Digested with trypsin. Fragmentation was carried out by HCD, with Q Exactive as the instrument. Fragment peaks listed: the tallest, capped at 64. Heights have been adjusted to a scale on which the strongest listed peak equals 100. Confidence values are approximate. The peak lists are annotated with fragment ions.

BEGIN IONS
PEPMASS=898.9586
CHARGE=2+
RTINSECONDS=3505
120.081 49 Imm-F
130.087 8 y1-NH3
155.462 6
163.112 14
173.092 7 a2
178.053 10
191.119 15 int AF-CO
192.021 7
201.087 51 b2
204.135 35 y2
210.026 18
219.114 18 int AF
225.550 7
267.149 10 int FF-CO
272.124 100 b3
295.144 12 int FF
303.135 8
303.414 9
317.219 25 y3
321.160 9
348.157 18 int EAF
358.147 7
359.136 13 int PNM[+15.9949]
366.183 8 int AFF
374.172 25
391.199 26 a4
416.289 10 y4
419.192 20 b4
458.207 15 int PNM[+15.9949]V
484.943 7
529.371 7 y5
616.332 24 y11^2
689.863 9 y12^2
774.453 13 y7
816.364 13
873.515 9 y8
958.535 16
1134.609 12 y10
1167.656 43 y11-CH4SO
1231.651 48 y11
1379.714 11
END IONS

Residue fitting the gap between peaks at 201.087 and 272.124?
Spacing 71.037 -> alanine (A), residue mass 71.037.

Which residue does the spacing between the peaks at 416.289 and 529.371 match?
The spacing of 113.082 matches leucine or isoleucine (L/I), whose residue mass is 113.084.

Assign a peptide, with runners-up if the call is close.
AEAFFPNM[+15.9949]VNMLVLGK
Estimated confidence: high

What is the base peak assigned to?
m/z 272.124 is labelled b3, which refers to the first 3 residues (AEA), charge 1+.